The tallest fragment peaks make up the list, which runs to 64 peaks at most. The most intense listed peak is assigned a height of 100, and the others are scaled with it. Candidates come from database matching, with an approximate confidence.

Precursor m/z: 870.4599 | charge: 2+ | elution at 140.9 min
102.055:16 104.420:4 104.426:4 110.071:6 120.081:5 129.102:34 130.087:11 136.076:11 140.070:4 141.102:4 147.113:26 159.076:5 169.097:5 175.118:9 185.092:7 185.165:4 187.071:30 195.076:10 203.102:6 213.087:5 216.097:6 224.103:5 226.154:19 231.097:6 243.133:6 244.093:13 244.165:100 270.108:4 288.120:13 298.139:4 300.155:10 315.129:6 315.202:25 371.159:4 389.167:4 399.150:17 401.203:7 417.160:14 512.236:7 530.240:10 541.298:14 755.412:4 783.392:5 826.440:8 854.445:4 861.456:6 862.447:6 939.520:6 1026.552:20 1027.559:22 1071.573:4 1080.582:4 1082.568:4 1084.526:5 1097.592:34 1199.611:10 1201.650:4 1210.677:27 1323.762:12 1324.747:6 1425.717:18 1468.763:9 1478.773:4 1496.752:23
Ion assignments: 147.113 = y1, 244.165 = y2, 315.202 = y3, 541.298 = y5, 826.440 = y7, 939.520 = y8, 1026.552 = y9, 1097.592 = y10, 1210.677 = y11, 1323.762 = y12, 755.412 = y14 2+, 231.097 = b2, 288.120 = b3, 417.160 = b4, 530.240 = b5, 1425.717 = b13, 1496.752 = b14, 129.102 = y1-H2O, 130.087 = y1-NH3, 226.154 = y2-H2O, 213.087 = b2-H2O, 270.108 = b3-H2O, 399.150 = b4-H2O, 512.236 = b5-H2O, 783.392 = b8-H2O, 102.055 = a1, 203.102 = a2, 389.167 = a4, 1468.763 = a14, 861.456 = prec-H2O 2+, 141.102 = int. AP-CO, 159.076 = int. TG, 169.097 = int. AP, 187.071 = int. GE, 243.133 = int. EL, 298.139 = int. PEA, 300.155 = int. GEL, 401.203 = int. TGEL, 1027.559 = y9 isotope
Rank 1: ETGELLASLREPEAPK
P(correct): 99%
Share of listed intensity explained: 80%; Bond coverage: 12 of 15; Source protein: 3-octaprenyl-4-hydroxybenzoate carboxy-lyase (ubiD, Q7WML9); Location: 88-103

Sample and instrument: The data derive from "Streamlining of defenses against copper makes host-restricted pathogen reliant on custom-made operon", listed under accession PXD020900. Organism of origin: Bordetella bronchiseptica. The sample: material: cells; medium: Stainer-Scholte medium. The proteins were cleaved with trypsin. What were the spectra measured on? Q Exactive.